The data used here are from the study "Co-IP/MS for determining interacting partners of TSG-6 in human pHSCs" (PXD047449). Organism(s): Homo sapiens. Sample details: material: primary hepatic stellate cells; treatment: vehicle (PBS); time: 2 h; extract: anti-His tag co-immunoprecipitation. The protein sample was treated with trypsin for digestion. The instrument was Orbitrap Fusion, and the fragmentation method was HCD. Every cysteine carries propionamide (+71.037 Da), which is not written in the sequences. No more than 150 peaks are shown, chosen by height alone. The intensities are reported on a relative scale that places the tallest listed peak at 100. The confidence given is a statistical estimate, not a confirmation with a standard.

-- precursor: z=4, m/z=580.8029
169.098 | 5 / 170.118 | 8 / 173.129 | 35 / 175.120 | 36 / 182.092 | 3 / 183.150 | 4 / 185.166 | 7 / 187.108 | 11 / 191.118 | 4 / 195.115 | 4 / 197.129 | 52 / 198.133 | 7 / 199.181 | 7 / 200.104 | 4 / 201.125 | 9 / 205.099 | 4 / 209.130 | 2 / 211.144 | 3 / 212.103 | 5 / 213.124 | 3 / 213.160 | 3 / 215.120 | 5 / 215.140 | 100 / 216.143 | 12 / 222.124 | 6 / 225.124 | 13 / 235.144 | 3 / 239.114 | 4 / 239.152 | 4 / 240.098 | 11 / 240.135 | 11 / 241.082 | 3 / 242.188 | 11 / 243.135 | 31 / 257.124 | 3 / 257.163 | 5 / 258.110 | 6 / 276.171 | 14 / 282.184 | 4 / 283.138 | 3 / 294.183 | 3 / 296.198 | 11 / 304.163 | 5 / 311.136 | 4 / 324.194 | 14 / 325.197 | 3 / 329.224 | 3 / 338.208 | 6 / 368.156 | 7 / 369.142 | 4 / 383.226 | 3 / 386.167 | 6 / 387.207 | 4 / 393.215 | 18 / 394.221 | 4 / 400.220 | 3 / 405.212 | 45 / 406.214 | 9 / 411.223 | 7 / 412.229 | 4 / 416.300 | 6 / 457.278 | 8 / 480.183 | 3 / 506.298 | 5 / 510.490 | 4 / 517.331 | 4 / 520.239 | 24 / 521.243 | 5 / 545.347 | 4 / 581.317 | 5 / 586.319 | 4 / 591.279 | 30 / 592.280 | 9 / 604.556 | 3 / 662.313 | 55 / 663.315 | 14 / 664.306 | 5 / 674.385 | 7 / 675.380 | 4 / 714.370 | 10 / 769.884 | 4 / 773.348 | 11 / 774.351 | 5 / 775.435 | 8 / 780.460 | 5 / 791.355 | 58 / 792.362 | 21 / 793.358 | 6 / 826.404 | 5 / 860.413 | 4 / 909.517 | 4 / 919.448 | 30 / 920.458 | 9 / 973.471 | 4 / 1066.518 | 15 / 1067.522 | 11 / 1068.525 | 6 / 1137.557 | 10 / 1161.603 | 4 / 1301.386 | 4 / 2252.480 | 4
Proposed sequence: ELVSLKQEQQAFKEAADTER (confidence 0.99)
Modified residues: none
Monoisotopic mass: 2319.1707 Da
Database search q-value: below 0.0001
Species: Homo sapiens
Observed mass: 2319.182 Da
Residues the ladder does not order: E1-L2, V3-Q10
Fragment annotation: 175.120: y1 +R, 304.163: y2 +E, 405.212: y3 +T, 520.239: y4 +D, 591.279: y5 +A, 662.313: y6 +A, 791.355: y7 +E, 919.448: y8 +K, 1066.518: y9 +F, 1137.557: y10 +A, 243.135: b2 +EL, 773.348: y7-H2O, 225.124: b2-H2O, 324.194: b3-H2O, 411.223: b4-H2O, 780.460: b7-H2O, 215.140: a2, 169.098: int. VS-H2O, 173.129: int. SL-CO, 185.166: int. LV-CO, 187.108: int. VS, 200.104: int. QA, 201.125: int. SL, 213.160: int. LV, 240.098: int. QE-H2O, 242.188: int. LK, 257.124: int. QQ, 257.163: int. KQ, 258.110: int. QE, 276.171: int. FK, 368.156: int. QEQ-H2O, 386.167: int. QEQ, 400.220: int. KEAA, 457.278: int. SLKQ, 216.143: a2 13C, 325.197: b3-H2O 13C, 406.214: y3 13C, 412.229: b4-H2O 13C, 521.243: y4 13C, 592.280: y5 13C, 663.315: y6 13C, 774.351: y7-H2O 13C, 792.362: y7 13C, 920.458: y8 13C, 1067.522: y9 13C, 1068.525: y9 13C2